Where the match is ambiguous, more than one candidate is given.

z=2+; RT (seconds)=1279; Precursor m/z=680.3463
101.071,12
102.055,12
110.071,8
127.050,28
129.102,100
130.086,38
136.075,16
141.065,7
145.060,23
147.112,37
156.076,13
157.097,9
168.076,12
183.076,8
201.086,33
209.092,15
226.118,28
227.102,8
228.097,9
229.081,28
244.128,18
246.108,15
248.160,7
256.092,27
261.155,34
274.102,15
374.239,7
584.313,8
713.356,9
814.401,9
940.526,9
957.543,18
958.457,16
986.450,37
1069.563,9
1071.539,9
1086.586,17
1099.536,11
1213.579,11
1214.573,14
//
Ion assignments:
- y1 +K, 147.112
- y2 +N, 261.155
- y3 +L, 374.239
- y8, 957.543
- y9 +E, 1086.586
- b2 +(cam)-DT, 274.102
- b8, 986.450
- b9 +L, 1099.536
- b10 +N, 1213.579
- y1-18, 129.102
- y1-17, 130.086
- y2-17, 244.128
- y8-17, 940.526
- y9-17, 1069.563
- b2-18, 256.092
- a1, 145.060
- a2, 246.108
- a8, 958.457
- a9, 1071.539
- imm. Q, 101.071
- imm. E, 102.055
- b10 isotope, 1214.573
First choice: (cam)-DTEGLRQELNK
Certainty: 0.65
Could also be: D(cam)TEGLRQELNK - 0.05; another sequence or form - 0.30
The site of the modification is ambiguous.
Measured neutral mass: 1358.678 Da

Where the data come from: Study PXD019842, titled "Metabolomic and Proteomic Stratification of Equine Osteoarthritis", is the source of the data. Organism(s): Equus caballus. Experimental condition: material: synovial fluid; extract: ProteoMiner depleted. The digestion used trypsin. MS/MS acquired on Q Exactive.